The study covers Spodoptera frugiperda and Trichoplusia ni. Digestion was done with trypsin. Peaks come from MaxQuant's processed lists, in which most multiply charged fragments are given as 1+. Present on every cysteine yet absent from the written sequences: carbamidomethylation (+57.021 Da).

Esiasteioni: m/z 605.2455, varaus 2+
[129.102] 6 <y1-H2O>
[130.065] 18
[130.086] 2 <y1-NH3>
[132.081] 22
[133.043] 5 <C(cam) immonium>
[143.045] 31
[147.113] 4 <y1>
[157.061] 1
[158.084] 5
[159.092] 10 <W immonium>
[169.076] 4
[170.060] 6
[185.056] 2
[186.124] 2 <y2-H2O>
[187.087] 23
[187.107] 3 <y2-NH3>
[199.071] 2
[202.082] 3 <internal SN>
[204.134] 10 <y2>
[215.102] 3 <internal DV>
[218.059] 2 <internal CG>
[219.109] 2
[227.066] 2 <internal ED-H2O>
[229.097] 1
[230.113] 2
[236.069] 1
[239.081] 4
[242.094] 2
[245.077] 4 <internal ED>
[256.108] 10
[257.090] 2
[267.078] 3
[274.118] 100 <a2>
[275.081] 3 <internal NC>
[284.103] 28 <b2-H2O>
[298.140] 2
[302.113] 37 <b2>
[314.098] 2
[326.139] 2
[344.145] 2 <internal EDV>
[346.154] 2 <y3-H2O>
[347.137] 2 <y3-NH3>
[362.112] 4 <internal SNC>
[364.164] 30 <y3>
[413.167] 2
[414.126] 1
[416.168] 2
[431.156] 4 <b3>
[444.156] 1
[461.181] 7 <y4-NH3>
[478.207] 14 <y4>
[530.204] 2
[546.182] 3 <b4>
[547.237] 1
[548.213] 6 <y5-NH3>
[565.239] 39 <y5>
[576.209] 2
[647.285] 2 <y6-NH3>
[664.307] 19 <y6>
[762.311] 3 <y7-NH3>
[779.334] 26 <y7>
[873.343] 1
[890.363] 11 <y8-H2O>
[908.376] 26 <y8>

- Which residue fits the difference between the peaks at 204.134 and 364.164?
  The gap equals 160.030 and corresponds to cysteine (C) with carbamidomethylation, which has a residue mass of 160.031.

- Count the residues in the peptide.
  Number of residues: 10.

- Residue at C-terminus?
  That is lysine (K).

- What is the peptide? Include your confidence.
  DWEDVSNCGK (prob. 0.99)